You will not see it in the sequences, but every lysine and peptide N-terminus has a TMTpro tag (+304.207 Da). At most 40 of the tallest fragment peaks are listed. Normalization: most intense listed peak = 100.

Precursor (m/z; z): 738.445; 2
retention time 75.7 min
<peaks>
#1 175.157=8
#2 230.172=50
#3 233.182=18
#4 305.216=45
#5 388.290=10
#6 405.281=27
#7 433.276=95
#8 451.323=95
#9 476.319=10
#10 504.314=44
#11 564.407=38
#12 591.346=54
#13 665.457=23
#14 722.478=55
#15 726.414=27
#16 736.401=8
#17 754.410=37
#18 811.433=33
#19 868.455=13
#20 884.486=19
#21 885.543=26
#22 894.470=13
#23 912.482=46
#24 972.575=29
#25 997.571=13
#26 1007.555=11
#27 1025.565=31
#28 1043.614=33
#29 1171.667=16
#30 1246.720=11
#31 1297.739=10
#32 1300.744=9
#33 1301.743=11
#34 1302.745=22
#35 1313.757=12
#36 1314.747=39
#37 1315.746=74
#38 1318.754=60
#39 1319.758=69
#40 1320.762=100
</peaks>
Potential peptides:
- QASYGTIK (confident, 99%)
Mods: only the fixed ones | Calculated monoisotopic mass: 1474.8641 Da | Intensity explained: 60% | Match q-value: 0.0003
Assigned peaks:
y1	451.323
y2	564.407
y3	665.457
y4	722.478
y5	885.543
y6	972.575
y7	1043.614
b1	433.276
b2	504.314
b3	591.346
b4	754.410
b5	811.433
b6	912.482
b7	1025.565
b4-H2O	736.401
b6-H2O	894.470
b7-H2O	1007.555
a1	405.281
a2	476.319
a4	726.414
a6	884.486
a7	997.571
tag ion	305.216

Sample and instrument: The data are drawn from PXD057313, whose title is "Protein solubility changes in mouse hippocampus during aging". Taxon: Mus musculus. Conditions of this sample: run type: fraction series; material: hippocampus; fraction: 1. Digestion enzyme: trypsin. Note that the data were acquired on Orbitrap Exploris 480 with HCD fragmentation.